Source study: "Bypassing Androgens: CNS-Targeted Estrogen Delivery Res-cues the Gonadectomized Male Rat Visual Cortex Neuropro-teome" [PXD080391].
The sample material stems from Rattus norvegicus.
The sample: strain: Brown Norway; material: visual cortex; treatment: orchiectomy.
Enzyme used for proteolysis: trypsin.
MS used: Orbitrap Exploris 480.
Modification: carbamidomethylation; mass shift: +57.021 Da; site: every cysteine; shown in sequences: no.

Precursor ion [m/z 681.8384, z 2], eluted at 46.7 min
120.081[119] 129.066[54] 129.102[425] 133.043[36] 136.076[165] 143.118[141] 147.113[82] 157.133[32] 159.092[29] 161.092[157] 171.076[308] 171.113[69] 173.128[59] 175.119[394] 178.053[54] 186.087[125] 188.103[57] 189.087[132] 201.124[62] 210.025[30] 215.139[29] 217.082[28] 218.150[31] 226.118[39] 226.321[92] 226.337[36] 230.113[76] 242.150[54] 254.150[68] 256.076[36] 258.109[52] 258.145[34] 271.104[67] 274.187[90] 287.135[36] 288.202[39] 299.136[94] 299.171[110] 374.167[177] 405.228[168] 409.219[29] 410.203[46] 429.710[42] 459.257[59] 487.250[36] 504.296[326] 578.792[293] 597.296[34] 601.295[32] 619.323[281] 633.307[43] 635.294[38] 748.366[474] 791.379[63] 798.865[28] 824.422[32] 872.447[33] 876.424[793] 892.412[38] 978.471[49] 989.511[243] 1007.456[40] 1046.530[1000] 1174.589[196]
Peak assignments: internal-GL-CO at 143.118, a2 at 161.092, b2-H2O at 171.076, internal-GL at 171.113, y1 at 175.119, internal-QG at 186.087, b2 at 189.087, internal-TQ at 230.113, internal-LQ at 242.150, internal-QE at 258.109, y2 at 274.187, internal-TQG at 287.135, b3-H2O at 299.136, internal-QGL at 299.171, b4 at 374.167, y3 at 405.228, y7-H2O²⁺ at 429.710, a5 at 459.257, b5 at 487.250, y4 at 504.296, y10-H2O²⁺ at 578.792, b6-H2O at 597.296, y5 at 619.323, y6 at 748.366, y7 at 876.424, y8 at 989.511, y9 at 1046.530, y10 at 1174.589
Suggested sequence: STQGLQEDVMVR (99%)
PTMs: none
Mass error: +1.0 ppm
Bonds covered: 10 of 11
Source protein: A-kinase anchoring protein 5 (Akap5, A0ABK0M644)
Protein's organism: Rattus norvegicus
Precursor neutral mass: 1361.662 Da
Residues the ladder does not order: S1-T2